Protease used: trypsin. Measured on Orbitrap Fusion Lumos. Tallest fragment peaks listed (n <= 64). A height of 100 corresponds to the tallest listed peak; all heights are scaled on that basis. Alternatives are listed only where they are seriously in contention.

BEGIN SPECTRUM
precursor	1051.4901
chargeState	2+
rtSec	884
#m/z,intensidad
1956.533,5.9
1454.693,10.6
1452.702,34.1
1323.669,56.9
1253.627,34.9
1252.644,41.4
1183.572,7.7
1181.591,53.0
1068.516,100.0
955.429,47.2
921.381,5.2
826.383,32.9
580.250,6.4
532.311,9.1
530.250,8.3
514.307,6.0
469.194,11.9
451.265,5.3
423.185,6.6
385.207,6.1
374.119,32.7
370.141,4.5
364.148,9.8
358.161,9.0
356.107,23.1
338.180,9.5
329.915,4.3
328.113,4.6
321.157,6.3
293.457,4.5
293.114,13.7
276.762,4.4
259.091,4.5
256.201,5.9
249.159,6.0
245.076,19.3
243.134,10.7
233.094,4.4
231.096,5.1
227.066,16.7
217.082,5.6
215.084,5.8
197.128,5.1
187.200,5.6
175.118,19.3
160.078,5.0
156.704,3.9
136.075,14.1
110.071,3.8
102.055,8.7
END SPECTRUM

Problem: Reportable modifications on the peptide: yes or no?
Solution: Yes, the peptide bears carbamidomethylation on C14.

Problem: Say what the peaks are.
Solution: 175.118 (y1 +R); 338.180 (y2 +Y); 451.265 (y3 +I); 826.383 (y6 +TNC[Carbamidomethyl]); 955.429 (y7 +E); 1068.516 (y8 +I); 1181.591 (y9 +I); 1252.644 (y10 +A); 1323.669 (y11 +A); 1452.702 (y12 +E); 245.076 (b2 +ED); 374.119 (b3 +E); 921.381 (b8); 321.157 (y2-NH3); 227.066 (b2-H2O); 356.107 (b3-H2O); 469.194 (b4-H2O); 102.055 (a1); 217.082 (a2); 231.096 (int(ET)); 243.134 (int(EL)); 293.114 (int(YE)); 358.161 (int(DEL)); 364.148 (int(YEA)); 385.207 (int(EAAI)); 136.075 (immonium Y)

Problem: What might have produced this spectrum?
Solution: {"EDELYEAAIIETNC[Carbamidomethyl]IYR": 0.99}

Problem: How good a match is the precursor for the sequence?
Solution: Theoretical m/z 1051.4910; mass error -0.8 ppm.

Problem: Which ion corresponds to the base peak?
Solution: mz=1068.516; ion=y8; description=the last 8 residues (IETNCIYR), charge 1+

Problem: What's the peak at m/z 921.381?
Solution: For m/z 921.381, the assignment is b8: the first 8 residues (EDELYEAA), charge 1+.

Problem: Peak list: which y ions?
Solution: y1, y2, y3, y6, y7, y8, y9, y10, y11 and y12.